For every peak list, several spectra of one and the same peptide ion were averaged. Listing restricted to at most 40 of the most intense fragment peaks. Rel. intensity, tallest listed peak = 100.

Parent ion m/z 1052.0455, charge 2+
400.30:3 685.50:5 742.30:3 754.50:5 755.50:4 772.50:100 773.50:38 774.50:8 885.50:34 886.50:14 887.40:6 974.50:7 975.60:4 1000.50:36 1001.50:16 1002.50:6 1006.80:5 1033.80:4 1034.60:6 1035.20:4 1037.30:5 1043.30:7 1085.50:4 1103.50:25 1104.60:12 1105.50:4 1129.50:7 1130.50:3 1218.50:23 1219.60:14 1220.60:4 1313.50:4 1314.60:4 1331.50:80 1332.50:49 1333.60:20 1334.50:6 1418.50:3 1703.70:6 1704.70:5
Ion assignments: 772.50: y7+, 1000.50: y9+, 1129.50: y10+, 974.50: b9+, 1103.50: b10+, 1331.50: b12+, 754.50: y7-H2O+, 885.50: y8-H2O+, 1085.50: b10-H2O+, 1313.50: b12-H2O+, 1314.60: b12-NH3+, 773.50: y7+ isotope, 886.50: y8-H2O+ isotope, 975.60: b9+ isotope, 1001.50: y9+ isotope, 1104.60: b10+ isotope, 1130.50: y10+ isotope, 1332.50: b12+ isotope
Peptide: GARVAMIFQEPMTALNPTR, 0.60; none of these, 0.40

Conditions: This one is from Escherichia coli. Method used for fragmentation: CID. Fragment masses are of low resolution, good to about 0.5 m/z.